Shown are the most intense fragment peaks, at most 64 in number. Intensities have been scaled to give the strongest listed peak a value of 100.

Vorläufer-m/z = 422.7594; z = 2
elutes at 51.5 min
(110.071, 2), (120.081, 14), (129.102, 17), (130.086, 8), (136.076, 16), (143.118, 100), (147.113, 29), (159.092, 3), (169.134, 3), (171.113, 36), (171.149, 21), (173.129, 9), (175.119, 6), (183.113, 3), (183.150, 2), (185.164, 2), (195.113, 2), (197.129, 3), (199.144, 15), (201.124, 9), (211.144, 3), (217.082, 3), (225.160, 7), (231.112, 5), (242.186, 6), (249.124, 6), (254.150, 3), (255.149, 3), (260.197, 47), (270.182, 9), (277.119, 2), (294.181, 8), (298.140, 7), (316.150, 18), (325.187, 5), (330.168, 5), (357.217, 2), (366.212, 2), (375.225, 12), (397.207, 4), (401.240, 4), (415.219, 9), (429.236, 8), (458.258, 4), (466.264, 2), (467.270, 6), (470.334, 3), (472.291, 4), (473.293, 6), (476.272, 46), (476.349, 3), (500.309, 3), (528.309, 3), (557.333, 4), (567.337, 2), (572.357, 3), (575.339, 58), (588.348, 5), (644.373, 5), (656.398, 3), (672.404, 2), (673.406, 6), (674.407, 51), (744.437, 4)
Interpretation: GLVVTDLK - 99%
Mods: none | Elemental formula: C38H69N9O12 | Monoisotopic mass: 843.5066 Da | Intensity explained: 77% | Backbone bonds with an ion: 6 of 7 | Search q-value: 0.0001 | Species: Homo sapiens | Precursor neutral mass: 843.504 Da | Stretches of unproven order: G1-L2
Matched peaks: 129.10 is y1-H2O; 130.09 is y1-NH3; 143.12 is a2; 147.11 is y1; 171.11 is b2; 171.15 is int(VV-CO); 173.13 is int(VT-CO); 183.11 is int(VT-H2O); 199.14 is int(VV); 201.12 is int(VT); 217.08 is int(TD); 242.19 is a3; 260.20 is y2; 270.18 is b3; 298.14 is int(VTD-H2O); 316.15 is int(VTD); 330.17 is int(TDL); 357.22 is y3-H2O; 375.23 is y3; 415.22 is int(VVTD); 429.24 is int(VTDL); 458.26 is y4-H2O; 476.27 is y4; 557.33 is y5-H2O; 575.34 is y5; 656.40 is y6-H2O; 674.41 is y6

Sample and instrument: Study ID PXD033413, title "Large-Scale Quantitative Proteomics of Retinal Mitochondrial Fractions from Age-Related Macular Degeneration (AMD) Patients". Organism: Homo sapiens. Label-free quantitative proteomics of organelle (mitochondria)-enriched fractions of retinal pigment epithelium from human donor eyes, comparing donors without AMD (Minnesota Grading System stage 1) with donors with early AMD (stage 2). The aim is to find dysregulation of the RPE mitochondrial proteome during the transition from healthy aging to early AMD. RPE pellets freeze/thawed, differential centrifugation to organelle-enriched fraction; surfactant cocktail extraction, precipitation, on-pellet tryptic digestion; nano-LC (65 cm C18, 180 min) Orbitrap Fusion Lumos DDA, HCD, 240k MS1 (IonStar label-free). Experimental condition: material: retinal pigment epithelium, organelle-enriched fraction; clinical group: early AMD (Minnesota Grading System stage 2). Enzymatic digestion was performed using trypsin. The instrument was Orbitrap Fusion Lumos.